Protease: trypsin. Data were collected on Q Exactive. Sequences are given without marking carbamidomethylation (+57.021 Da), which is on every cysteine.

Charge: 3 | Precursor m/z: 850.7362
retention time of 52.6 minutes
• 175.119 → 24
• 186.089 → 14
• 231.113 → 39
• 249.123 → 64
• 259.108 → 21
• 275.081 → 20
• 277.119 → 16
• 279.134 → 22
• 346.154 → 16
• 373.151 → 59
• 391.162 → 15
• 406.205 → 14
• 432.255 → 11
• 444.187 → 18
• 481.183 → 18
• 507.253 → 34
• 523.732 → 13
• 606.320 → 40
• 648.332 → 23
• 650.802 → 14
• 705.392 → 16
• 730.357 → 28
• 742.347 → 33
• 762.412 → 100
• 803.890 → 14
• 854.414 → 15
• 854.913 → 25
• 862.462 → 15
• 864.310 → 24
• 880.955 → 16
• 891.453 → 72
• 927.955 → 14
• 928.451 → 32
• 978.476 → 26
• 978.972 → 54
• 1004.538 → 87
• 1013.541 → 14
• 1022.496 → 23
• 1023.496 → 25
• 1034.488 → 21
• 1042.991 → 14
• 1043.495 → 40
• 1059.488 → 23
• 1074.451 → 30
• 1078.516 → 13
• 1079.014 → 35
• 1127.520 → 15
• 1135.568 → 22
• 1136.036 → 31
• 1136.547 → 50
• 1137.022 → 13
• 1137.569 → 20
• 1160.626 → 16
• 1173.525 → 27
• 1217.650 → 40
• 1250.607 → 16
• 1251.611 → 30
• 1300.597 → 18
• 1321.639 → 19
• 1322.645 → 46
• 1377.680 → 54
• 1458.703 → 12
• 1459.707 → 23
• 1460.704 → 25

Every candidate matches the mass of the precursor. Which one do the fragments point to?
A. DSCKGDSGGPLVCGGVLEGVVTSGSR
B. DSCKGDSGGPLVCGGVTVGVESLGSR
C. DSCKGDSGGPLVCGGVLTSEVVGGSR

Answer A: DSCKGDSGGPLVCGGVLEGVVTSGSR. The counts of b and y ions that match are 15 for A, 11 for B and 10 for C.

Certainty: very strong
Explained peaks:
m/z 175.119: y1
m/z 275.081: internal CGG
m/z 346.154: internal CKG
m/z 406.205: y4
m/z 481.183: b10++
m/z 507.253: y5
m/z 606.320: y6
m/z 705.392: y7
m/z 730.357: y15-NH3++
m/z 762.412: y8
m/z 864.310: b9
m/z 891.453: y9
m/z 1004.538: y10
m/z 1074.451: b11
m/z 1160.626: y12
m/z 1173.525: b12
m/z 1217.650: y13
m/z 1377.680: y14